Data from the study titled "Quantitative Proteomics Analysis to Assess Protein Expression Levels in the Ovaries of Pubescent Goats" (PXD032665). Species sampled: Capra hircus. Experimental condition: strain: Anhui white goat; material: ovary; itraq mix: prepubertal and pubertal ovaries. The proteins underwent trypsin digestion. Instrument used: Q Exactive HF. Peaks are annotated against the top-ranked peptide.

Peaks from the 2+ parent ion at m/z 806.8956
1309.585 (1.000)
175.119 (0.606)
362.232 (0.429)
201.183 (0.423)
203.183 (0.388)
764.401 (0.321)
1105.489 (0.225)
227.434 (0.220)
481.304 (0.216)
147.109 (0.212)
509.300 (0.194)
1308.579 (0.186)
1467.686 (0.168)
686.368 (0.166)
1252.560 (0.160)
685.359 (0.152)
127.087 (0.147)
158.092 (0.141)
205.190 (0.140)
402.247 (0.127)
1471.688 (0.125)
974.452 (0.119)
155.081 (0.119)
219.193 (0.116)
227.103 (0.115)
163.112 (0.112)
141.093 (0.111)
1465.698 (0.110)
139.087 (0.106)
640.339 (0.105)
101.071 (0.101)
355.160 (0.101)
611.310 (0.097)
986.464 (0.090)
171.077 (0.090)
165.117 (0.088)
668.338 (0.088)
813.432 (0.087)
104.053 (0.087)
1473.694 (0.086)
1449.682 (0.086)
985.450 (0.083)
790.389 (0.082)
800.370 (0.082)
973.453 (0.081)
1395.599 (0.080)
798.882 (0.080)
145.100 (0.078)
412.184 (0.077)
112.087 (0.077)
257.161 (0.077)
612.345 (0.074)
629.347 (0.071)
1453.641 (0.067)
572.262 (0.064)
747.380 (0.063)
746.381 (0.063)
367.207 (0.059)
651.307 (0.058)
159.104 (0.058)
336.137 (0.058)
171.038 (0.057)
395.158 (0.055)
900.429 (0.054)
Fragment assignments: y1 +R at 175.119; y3 +QV at 402.247; y6 +GPE at 685.359; y8 +C(cam)Q at 973.453; b1 +(itraq8)-G at 362.232; b2 +F at 509.300; b3 +M at 640.339; b4 +C(cam) at 800.370; b6 +QG at 985.450; y1-NH3 at 158.092; y2-NH3 at 257.161; y5-NH3 at 611.310; y6-NH3 at 668.338; a2 at 481.304; a3 at 612.345; int(PEQ) at 355.160; int(QGPE) at 412.184; immonium Q at 101.071; immonium M at 104.053; immonium R-NH3 at 112.087
Match: (itraq8)-GFMC(cam)QGPEQVR, 99%
Modifications: an iTRAQ 8-plex tag on the N-terminus and carbamidomethylation on C4
Chemical formula: C61[13C]7H109N20[15N]O20S2
Calculated monoisotopic mass: 1611.7804 Da
Backbone bonds with an ion: 8 of 10
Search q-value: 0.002
Observed mass: 1611.777 Da
Residues whose order the peaks leave open: P7-E8, Q9-V10